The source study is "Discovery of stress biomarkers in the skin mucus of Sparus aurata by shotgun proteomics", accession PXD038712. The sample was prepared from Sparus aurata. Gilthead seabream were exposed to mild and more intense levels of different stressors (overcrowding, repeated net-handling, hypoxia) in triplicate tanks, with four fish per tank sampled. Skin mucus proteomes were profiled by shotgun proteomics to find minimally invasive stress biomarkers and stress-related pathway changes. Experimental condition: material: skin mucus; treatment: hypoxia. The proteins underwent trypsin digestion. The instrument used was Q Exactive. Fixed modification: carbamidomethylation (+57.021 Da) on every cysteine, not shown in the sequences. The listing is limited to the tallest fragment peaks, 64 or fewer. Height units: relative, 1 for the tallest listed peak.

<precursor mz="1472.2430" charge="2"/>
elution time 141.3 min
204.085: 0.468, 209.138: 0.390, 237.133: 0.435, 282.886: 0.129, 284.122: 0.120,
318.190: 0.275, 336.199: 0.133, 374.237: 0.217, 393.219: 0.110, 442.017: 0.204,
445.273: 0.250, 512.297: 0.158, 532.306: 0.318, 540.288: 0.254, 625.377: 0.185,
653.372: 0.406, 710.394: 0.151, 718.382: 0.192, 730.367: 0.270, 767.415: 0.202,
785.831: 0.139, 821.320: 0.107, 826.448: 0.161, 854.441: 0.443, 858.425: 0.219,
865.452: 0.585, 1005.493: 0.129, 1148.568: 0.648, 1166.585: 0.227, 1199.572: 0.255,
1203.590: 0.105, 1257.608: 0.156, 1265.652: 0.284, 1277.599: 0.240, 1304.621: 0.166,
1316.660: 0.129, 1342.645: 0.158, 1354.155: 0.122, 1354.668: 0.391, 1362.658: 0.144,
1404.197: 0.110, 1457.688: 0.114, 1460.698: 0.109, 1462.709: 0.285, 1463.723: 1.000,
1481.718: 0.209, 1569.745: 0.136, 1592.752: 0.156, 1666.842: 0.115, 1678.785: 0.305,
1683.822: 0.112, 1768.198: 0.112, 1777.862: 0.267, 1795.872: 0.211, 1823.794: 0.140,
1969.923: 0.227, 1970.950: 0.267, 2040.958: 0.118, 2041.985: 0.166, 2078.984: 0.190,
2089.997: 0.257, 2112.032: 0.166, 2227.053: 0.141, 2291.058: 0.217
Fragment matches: 209.138: a2, 237.133: b2, 284.122: int(PAD), 318.190: b3-H2O, 336.199: b3, 374.237: y4, 393.219: b4, 445.273: y5, 512.297: a5, 532.306: y6, 540.288: b5, 625.377: a6, 653.372: b6, 710.394: b7, 718.382: y7, 767.415: b8, 826.448: a9, 854.441: b9, 865.452: y8, 1148.568: y11, 1166.585: b12, 1265.652: b13, 1277.599: y12, 1304.621: y26^2, 1354.155: y27^2, 1462.709: y14, 1463.723: prec-NH3^2, 1481.718: b15, 1666.842: b17, 1678.785: y16, 1777.862: y17, 1795.872: b18, 2078.984: b21, 2089.997: y20, 2291.058: y23
Call: HVVGFLGGSPSQVSEGKEPADFWSALGGK
Est. probability: 90%
Elemental formula: C133H199N35O41 | Calculated monoisotopic mass: 2942.4563 Da | Explained intensity: 66% | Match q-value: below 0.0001 | Protein: Scinderin like b (scinlb, A0A671XT38) | Location: 620-648 | Stretches of unproven order: H1-V2, P10-Q12, S14-E15, G16-K17, P19-D21, L26-K29